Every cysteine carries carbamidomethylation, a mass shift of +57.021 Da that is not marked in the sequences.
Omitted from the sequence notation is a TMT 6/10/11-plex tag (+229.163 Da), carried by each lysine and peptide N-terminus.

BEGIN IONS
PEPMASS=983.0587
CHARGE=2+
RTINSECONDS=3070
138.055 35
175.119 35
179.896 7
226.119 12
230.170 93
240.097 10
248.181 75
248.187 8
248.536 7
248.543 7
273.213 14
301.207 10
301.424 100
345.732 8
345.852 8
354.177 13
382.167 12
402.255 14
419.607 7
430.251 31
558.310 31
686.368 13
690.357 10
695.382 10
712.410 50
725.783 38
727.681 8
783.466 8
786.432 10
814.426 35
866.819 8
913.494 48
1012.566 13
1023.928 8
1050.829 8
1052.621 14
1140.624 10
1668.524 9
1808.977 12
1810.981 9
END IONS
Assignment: AEQQQVVQIPQQALR
How sure: confident
Modified residues: only the fixed ones; Chemical formula: C82[13C]4H146N25[15N]O26; Monoisotopic mass: 1964.1006 Da; Precursor mass error: +1.1 ppm; Matched intensity: 52%; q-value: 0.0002; Source protein: Transcription factor Sp2 (Sp2, Q9D2H6); Location: 307-321; Neutral mass: 1964.103 Da; Order not shown by the fragments: P10-L14
Peak assignments: [(175.119, "y1"), (230.170, "cleaved tag"), (273.213, "a1"), (301.207, "b1"), (354.177, "int(PQQ)"), (402.255, "a2"), (430.251, "b2"), (558.310, "b3"), (686.368, "b4"), (695.382, "y6-NH3"), (712.410, "y6"), (786.432, "a5"), (814.426, "b5"), (913.494, "b6"), (1012.566, "b7"), (1052.621, "y9"), (1140.624, "b8")]

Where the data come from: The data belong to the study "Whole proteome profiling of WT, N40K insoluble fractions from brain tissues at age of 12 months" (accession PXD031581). The material is from Mus musculus. Sample details: run type: fraction series; material: hippocampus; time: 12 months of age; extract: RIPA-insoluble fraction (8 M urea, 2% SDS); tmt mix: wild type and N40K transgenic; fraction: 35. The proteins underwent trypsin digestion. Acquired on Q Exactive HF with HCD.